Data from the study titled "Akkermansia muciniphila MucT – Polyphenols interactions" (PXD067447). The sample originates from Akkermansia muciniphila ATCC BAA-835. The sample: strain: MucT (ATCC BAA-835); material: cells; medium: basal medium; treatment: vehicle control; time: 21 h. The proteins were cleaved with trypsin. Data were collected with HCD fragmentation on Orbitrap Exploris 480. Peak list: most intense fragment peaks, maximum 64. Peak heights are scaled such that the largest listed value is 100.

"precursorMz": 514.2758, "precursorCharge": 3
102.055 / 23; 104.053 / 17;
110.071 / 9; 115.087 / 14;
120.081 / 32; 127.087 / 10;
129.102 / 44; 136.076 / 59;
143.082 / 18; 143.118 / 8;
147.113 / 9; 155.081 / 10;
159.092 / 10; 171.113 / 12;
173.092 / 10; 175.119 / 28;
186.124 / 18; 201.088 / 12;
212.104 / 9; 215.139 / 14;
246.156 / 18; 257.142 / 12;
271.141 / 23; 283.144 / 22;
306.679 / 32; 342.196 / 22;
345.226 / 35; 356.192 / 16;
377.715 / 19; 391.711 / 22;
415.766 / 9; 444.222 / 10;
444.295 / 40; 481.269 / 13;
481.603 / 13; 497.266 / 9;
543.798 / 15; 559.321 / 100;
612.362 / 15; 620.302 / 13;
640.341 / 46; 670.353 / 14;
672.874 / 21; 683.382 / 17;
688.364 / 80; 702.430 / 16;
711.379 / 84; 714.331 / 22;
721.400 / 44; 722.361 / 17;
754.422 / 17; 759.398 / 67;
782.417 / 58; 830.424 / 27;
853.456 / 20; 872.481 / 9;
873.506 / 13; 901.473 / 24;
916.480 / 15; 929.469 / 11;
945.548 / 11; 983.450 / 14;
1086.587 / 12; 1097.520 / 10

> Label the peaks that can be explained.
y1 at 175.119 | y2 at 246.156 | y3 at 345.226 | y4 at 444.295 | y5 at 559.321 | y6 at 688.364 | y7 at 759.398 | y9 at 901.473 | b2 at 201.088 | b4 at 444.222 | b5++ at 271.141 | b6 at 640.341 | b7 at 711.379 | b7++ at 356.192 | b8 at 782.417 | b8++ at 391.711 | b9 at 853.456 | b11 at 1097.520 | y6-H2O at 670.353 | a2 at 173.092 | a7 at 683.382 | a8 at 754.422 | internal-AA-CO at 115.087 | internal-AA at 143.082 | internal-VA-CO at 143.118 | internal-VA at 171.113 | imm(E) at 102.055

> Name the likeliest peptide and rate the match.
- AERSPVAAAEDVVAR	0.99

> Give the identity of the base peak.
Peak m/z 559.321 -> y5: the last 5 residues (DVVAR), charge 1+.

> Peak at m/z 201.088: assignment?
The peak at m/z 201.088 is assigned to b2, which represents the first 2 residues (AE), charge 1+.

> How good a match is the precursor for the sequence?
Error in ppm: +3.3 (calculated m/z 514.2741).